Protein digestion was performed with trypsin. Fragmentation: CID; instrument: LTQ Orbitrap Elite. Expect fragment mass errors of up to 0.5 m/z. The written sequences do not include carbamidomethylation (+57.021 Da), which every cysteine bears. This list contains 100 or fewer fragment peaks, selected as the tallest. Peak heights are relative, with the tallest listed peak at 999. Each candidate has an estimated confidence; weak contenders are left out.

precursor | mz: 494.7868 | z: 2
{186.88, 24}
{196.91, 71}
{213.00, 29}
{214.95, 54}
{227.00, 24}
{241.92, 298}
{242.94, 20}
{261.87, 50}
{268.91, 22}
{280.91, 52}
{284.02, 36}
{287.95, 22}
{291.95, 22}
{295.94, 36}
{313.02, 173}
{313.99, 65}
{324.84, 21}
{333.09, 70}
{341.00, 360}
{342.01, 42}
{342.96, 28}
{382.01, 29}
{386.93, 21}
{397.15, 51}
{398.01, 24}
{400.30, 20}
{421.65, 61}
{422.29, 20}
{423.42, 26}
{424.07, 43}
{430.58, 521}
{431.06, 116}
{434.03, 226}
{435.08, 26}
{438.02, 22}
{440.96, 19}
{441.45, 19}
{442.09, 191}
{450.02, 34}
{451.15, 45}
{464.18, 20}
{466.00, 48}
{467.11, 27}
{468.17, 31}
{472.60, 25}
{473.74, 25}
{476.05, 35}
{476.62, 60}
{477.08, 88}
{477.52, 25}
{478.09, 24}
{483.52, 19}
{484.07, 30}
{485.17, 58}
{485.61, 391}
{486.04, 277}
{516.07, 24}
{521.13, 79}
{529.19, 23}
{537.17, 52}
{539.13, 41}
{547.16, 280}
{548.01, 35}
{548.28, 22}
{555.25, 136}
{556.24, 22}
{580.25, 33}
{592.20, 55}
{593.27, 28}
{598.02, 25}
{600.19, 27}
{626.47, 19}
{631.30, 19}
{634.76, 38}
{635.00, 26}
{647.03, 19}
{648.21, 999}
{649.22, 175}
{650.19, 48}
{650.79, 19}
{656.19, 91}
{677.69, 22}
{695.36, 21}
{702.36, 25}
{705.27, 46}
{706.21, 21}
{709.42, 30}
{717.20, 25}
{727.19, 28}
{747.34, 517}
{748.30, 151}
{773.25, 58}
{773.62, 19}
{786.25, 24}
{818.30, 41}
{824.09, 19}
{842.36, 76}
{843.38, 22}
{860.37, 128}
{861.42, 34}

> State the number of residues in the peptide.
10 residues in total.

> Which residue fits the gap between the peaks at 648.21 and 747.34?
For a gap of 99.13, the match is valine (V), with residue mass 99.07.

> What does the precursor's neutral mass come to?
The calculation (m/z − 1.00728) × 2 returns 987.559 Da.

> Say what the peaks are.
- 333.09: y3
- 434.03: y4
- 547.16: y5
- 648.21: y6
- 747.34: y7
- 860.37: y8
- 430.58: y8++
- 241.92: b3
- 341.00: b4
- 442.09: b5
- 555.25: b6
- 656.19: b7
- 529.19: y5-H2O
- 424.07: b5-H2O
- 537.17: b6-H2O
- 313.02: a4
- 485.61: precursor-H2O++
- 435.08: y4 isotope
- 548.01: y5 isotope
- 556.24: b6 isotope
- 649.22: y6 isotope
- 748.30: y7 isotope
- 861.42: y8 isotope

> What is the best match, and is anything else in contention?
GALVTLTADK
Probability correct: 0.99

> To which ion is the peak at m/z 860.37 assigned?
At m/z 860.37 the ion is y8, which denotes the last 8 residues (LVTLTADK), charge 1+.

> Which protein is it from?
Iron-sulfur cluster carrier protein (HFO42_31590, A0AAJ1AFN9, Rhizobium leguminosarum), residues 74 to 83 (not unique: other genes encoding it, 16).

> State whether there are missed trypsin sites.
None.

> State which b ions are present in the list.
b3, b4, b5, b6 and b7.